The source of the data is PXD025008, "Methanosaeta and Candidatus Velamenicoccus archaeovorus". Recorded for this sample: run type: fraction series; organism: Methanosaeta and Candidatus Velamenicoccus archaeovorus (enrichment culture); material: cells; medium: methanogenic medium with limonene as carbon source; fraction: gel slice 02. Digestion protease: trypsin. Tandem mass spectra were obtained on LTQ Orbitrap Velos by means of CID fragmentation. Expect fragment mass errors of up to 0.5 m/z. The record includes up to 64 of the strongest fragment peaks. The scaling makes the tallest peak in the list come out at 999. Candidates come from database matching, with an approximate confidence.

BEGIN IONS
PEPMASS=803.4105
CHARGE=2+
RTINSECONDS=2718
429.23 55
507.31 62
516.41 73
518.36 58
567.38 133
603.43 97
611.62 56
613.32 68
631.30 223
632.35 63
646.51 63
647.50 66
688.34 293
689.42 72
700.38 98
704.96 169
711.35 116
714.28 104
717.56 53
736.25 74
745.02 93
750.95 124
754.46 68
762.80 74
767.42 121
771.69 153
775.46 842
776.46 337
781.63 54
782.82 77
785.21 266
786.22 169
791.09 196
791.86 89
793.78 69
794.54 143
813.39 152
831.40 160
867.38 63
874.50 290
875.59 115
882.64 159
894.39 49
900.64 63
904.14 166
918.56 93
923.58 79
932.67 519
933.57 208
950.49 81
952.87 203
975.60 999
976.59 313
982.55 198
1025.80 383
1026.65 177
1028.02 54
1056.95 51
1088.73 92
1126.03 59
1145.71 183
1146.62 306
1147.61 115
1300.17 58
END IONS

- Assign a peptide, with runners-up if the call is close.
  LAEM(ox)GITVSGDELVR
How sure: 99%

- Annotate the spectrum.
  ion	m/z
y4+	516.41
y6+	688.34
y7+	775.46
y8+	874.50
y9+	975.60
y10+	1088.73
y11+	1145.71
y13++	711.35
b5+	518.36
b8+	831.40
b9+	918.56
b7-H2O+	714.28
b8-H2O+	813.39
b9-H2O+	900.64
a6+	603.43
b6+ or y5+	631.30
p-H2O++	794.54
y6+ M+1	689.42
y7+ M+1	776.46
y8+ M+1	875.59
y9+ M+1	976.59

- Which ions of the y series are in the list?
  y4, y6, y7, y8, y9, y10, y11 and y13.